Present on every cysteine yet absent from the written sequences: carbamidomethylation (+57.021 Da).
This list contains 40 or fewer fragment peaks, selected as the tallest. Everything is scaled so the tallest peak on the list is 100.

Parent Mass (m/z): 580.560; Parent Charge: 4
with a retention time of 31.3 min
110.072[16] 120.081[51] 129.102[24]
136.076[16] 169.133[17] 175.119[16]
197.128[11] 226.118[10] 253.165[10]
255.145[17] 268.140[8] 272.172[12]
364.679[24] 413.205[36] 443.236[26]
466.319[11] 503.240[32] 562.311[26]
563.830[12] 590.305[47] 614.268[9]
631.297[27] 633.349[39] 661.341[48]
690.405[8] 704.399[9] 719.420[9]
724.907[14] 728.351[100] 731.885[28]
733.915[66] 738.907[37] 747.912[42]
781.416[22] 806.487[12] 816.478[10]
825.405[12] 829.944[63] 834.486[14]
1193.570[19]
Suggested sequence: QRSAFAPVLRPPSSPPQACPR
Estimated confidence: secure, 98%
Molecular formula: C101H163N33O28S
Monoisotopic mass: 2318.2066 Da
Measured neutral mass: 2318.211 Da
Order not fixed by the main ion series: Q1-A4, L9-R10, P11-S13, A18-C19
Assigned peaks: 728.351 is y6; 829.944 is y15++; 120.081 is imm F; 661.341 is b6; 590.305 is b5; 747.912 is b14++; 633.349 is a6; 738.907 is b14-H2O++; 413.205 is y7++; 503.240 is y4; 731.885 is y13++; 631.297 is y5; 443.236 is b4; 562.311 is a5; 364.679 is y6++; 781.416 is y14++; 1193.570 is y11; 169.133 is int PV-CO; 255.145 is y2-NH3; 175.119 is y1; 272.172 is y2; 825.405 is y7; 563.830 is b10++; 197.128 is int PV; 226.118 is int PQ; 614.268 is y5-NH3; 704.399 is b13++; 268.140 is b2-NH3

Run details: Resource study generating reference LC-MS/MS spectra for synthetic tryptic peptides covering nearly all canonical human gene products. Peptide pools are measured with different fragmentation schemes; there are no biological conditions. Conditions of this sample: run type: standard. The technique used to fragment the peptides was HCD. Material: synthetic peptides.